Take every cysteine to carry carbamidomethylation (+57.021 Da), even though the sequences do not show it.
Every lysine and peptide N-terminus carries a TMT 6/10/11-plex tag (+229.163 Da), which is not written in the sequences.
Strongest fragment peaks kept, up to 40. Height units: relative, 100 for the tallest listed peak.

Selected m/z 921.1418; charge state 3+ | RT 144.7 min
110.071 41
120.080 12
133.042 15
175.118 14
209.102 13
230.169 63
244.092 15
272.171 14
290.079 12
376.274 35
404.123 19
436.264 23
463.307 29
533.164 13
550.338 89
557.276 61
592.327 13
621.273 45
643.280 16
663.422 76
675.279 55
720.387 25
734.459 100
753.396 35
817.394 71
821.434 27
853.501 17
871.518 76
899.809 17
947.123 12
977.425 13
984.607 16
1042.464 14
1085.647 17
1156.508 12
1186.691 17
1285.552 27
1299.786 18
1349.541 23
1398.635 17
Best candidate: M(ox)EDPVCENEILTTLHAISSK, probability 99%
PTMs: oxidation on M1; Formula: C112[13C]8H199N27[15N]2O40S2; Monoisotopic mass: 2760.4080 Da; Matched intensity: 85%; Cleavages seen: 14 of 19; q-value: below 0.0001; Neutral mass: 2760.404 Da
Peak labels: 110.071 -> immonium H, 133.042 -> immonium C(cam), 209.102 -> int. HA, 230.169 -> intact tag, 244.092 -> int. EN, 290.079 -> int. CE, 376.274 -> y1, 404.123 -> int. CEN, 436.264 -> y6^2, 463.307 -> y2, 533.164 -> int. CENE, 550.338 -> y3, 557.276 -> b3-64, 621.273 -> b3, 663.422 -> y4, 734.459 -> y5, 753.396 -> b5-64, 817.394 -> b5, 853.501 -> y6-18, 871.518 -> y6, 899.809 -> p-64^3, 977.425 -> b6, 984.607 -> y7, 1042.464 -> b7-64, 1085.647 -> y8, 1156.508 -> b8-64, 1186.691 -> y9, 1285.552 -> b9-64, 1299.786 -> y10, 1349.541 -> b9, 1398.635 -> b10-64

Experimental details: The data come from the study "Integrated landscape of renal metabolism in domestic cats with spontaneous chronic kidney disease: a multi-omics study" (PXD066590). The sample is from Felis catus. Conditions of this sample: material: kidney cortex. Digestion protease: trypsin. Acquisition was done on Orbitrap Fusion Lumos.